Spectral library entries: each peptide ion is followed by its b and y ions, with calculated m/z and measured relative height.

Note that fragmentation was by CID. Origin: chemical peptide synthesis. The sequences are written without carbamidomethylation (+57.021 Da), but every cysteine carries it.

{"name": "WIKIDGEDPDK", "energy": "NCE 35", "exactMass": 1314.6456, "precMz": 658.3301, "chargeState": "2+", "peaks": [[262.140, 8, "y2"], [300.171, 15, "b2"], [302.135, 1, "y5++"], [357.203, 6, "b6++"], [359.193, 94, "y3"], [388.159, 4, "y7++"], [428.266, 8, "b3"], [444.701, 2, "y8++"], [474.219, 16, "y4"], [508.748, 68, "y9++"], [527.764, 2, "b9++"], [541.350, 24, "b4"], [565.290, 10, "y10++"], [585.277, 6, "b10++"], [603.262, 4, "y5"], [713.398, 1, "b6"], [775.310, 48, "y7"], [842.441, 14, "b7"], [888.395, 74, "y8"], [957.468, 100, "b8"], [1016.490, 70, "y9"], [1054.520, 2, "b9"], [1129.573, 3, "y10"], [1169.547, 12, "b10"]]}

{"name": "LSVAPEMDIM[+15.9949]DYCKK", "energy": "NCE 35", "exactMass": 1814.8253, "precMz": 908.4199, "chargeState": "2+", "peaks": [[300.192, 3, "b3"], [371.229, 5, "b4"], [435.238, 3, "y3"], [544.741, 2, "y8++"], [597.324, 3, "b6"], [598.302, 16, "y4"], [610.261, 5, "y9++"], [674.783, 2, "y10++"], [713.329, 6, "y5"], [723.309, 100, "y11++"], [728.365, 2, "b7"], [758.828, 50, "y12++"], [808.362, 16, "y13++"], [835.367, 3, "b14++"], [843.392, 7, "b8"], [851.878, 7, "y14++"], [860.364, 8, "y6"], [956.476, 3, "b9"], [973.448, 20, "y7"], [1088.475, 12, "y8"], [1103.511, 1, "b10"], [1218.538, 7, "b11"], [1219.516, 13, "y9"], [1348.558, 4, "y10"], [1381.601, 14, "b12"], [1445.611, 69, "y11"], [1516.648, 6, "y12"], [1669.727, 2, "b14"]]}

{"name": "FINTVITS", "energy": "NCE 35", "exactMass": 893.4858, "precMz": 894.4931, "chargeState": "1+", "peaks": [[261.160, 2, "b2"], [375.203, 7, "b3"], [476.250, 8, "b4"], [520.298, 1, "y5"], [575.319, 100, "b5"], [634.341, 6, "y6"], [688.403, 98, "b6"], [789.451, 60, "b7"]]}

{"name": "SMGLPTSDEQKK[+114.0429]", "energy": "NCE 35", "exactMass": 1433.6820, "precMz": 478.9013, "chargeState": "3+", "peaks": [[219.080, 13, "b2"], [261.156, 19, "y1"], [276.101, 9, "b3"], [323.680, 2, "y4++"], [381.193, 2, "y5++"], [389.185, 21, "b4"], [424.709, 4, "y6++"], [517.309, 6, "y3"], [580.301, 28, "y9++"], [587.286, 15, "b6"], [608.812, 100, "y10++"], [646.352, 4, "y4"], [674.318, 6, "b7"], [1174.541, 4, "b11"]]}